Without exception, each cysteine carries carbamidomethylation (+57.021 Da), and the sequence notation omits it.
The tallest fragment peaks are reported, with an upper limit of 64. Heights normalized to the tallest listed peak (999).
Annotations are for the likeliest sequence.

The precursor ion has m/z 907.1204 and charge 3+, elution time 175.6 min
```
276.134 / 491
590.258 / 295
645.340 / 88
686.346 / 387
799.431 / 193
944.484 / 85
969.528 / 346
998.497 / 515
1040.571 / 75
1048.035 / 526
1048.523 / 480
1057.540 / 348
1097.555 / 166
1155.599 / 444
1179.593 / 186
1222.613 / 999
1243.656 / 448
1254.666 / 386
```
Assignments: 1222.613: y21^2+, 1048.035: y18^2+, 998.497: y17^2+, 276.134: b2, 1254.666: y11-H2O, 1097.555: y19^2+, 645.340: y5, 944.484: y8
Proposed peptide: FQSYVVHVDRESNTLALDEMIPR
Match probability: 90%
Mods: none
Elemental formula: C119H187N33O38S
Mass error: -1.5 ppm
Protein match: Flagellar brake protein YcgR (ycgR, Q88EQ6)
Residues: 45-67
Organism: Pseudomonas putida
Stretches of unproven order: F1-Q2, S3-Y4, H7-L15, A16-D18, E19-R23

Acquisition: Sampled organism(s): Pseudomonas putida KT2440. Conditions of this sample: strain: PaW85 (KT2440 isogenic); material: whole cells; genotype: wild type; medium: M9 glucose + casamino acids; time: mid-log phase. Digestion of the proteins employed trypsin. Instrument: LTQ Orbitrap XL.